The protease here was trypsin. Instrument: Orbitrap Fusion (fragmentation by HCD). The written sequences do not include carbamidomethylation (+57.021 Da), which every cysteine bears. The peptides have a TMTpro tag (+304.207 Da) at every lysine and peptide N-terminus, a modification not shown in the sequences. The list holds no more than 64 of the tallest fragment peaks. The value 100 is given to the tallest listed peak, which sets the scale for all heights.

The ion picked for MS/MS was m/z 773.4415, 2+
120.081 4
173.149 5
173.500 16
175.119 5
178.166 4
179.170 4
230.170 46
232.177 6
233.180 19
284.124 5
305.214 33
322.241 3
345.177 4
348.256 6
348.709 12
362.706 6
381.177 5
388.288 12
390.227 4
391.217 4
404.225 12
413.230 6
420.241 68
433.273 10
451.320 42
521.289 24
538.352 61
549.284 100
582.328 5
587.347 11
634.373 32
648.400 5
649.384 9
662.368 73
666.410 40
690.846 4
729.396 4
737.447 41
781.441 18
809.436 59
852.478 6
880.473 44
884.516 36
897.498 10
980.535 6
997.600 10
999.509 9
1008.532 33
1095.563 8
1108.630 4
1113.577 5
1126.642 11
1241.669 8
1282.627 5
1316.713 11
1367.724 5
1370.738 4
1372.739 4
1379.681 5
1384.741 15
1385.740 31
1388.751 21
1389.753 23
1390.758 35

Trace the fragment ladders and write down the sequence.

The neutral mass is 1544.868 Da for the 2+ precursor at m/z 773.4415.

The y series is read from the C-terminus and starts from water plus a proton (19.018):
y1 451.320: +432.302 = K(+304.21)
y2 538.352: +87.032 = S
y3 666.410: +128.058 = Q
y4 737.447: +71.037 = A
y5 884.516: +147.069 = F
y6 997.600: +113.084 = L/I
y7 1126.642: +129.042 = E
From the end of the y ladder to the whole peptide (MH+): 419.23 = D with the terminal +304.21

b series (read from the N-terminus; start 1.007, a proton):
b1 420.241: +419.234 = D with the terminal +304.21
b2 549.284: +129.043 = E
b3 662.368: +113.084 = L/I
b4 809.436: +147.068 = F
b5 880.473: +71.037 = A
b6 1008.532: +128.059 = Q
b7 1095.563: +87.031 = S
Spacing between the final b ion and MH+ minus water: 432.30 = K(+304.21)

The matched peptide is DEIFAQSK, calculated mass 1544.870 Da. The ladders do not distinguish L from I.

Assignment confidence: 99%
Ion assignments: imm F 120.081 | cleaved tag 305.214 | b1 420.241 | y1 451.320 | a2 521.289 | y2 538.352 | b2 549.284 | a3 634.373 | y3-H2O 648.400 | y3-NH3 649.384 | b3 662.368 | y3 666.410 | y4 737.447 | a4 781.441 | b4 809.436 | a5 852.478 | b5 880.473 | y5 884.516 | a6 980.535 | y6 997.600 | b6 1008.532 | b7 1095.563 | y7-H2O 1108.630 | y7 1126.642